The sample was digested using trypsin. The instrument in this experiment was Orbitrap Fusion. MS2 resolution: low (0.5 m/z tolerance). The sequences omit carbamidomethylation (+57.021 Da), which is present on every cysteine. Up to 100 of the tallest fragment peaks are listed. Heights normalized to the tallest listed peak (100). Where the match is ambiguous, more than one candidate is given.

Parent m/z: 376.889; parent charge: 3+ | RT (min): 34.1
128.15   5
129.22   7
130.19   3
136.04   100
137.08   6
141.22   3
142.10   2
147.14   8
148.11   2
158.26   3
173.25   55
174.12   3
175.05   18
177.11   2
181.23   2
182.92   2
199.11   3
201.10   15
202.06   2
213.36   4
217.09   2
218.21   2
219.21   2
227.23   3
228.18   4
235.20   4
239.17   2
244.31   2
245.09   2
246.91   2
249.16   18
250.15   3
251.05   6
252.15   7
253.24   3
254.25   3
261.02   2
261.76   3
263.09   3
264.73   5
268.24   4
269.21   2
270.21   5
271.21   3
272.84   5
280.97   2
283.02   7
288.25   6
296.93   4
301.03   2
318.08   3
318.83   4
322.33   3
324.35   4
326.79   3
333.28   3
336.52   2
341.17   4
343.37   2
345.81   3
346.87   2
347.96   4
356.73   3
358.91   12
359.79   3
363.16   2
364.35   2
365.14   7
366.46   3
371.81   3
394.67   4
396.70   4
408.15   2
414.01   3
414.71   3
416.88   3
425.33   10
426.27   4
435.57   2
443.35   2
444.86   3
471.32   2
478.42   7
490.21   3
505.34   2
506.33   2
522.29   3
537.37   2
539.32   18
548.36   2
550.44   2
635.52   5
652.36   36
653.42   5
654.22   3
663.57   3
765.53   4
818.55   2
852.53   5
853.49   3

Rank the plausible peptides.
YLSILNHLR (fairly confident)

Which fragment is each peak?
136.04	imm Y
175.05	y1
249.16	a2
288.25	y2
425.33	y3
539.32	y4
652.36	y5
653.42	y5 M+1
765.53	y6
852.53	y7
853.49	y7 M+1

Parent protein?
Probable galacturonosyltransferase 4 (GAUT4, Q93ZX7), residues 416 to 424 (not unique: other genes encoding it, 14).

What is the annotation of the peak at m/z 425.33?
m/z 425.33 is assigned as y3, that is, the last 3 residues (HLR), charge 1+.

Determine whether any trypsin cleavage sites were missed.
No, none.

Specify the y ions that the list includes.
y1, y2, y3, y4, y5, y6 and y7.